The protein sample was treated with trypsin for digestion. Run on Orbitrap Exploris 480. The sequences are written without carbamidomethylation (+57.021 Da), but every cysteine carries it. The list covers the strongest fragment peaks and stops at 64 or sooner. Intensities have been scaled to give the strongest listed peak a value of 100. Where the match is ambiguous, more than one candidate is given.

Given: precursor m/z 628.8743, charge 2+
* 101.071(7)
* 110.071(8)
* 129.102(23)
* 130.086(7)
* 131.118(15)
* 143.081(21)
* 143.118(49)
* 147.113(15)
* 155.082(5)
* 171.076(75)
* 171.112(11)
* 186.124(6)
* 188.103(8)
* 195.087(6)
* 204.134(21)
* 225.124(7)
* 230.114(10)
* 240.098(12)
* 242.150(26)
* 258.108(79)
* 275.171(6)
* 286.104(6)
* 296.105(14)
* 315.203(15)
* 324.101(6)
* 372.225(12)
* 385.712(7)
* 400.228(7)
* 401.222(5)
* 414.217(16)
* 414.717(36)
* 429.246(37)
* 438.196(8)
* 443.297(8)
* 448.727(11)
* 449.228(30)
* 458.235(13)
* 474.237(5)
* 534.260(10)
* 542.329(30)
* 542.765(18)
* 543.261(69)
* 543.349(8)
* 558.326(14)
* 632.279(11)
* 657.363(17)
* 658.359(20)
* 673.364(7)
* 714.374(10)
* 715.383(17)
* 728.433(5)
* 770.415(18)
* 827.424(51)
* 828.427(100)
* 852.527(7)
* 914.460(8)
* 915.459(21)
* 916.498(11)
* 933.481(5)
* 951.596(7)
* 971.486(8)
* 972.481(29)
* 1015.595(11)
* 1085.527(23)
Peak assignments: imm. Q = 101.071, y1-H2O = 129.102, y1-NH3 = 130.086, y1 = 147.113, b2-NH3 = 225.124, b2 = 242.150, y3 = 315.203, y4 = 443.297, b6 = 715.383, y8-CH4SO = 852.527, y9-CH4SO = 951.596, y9 = 1015.595
Rank 1: LQVNM(+15.99)LVKPAK, probability 90%
Formula: C56H101N15O15S
Theoretical neutral mass: 1255.7322 Da
Bonds covered: 5 of 10
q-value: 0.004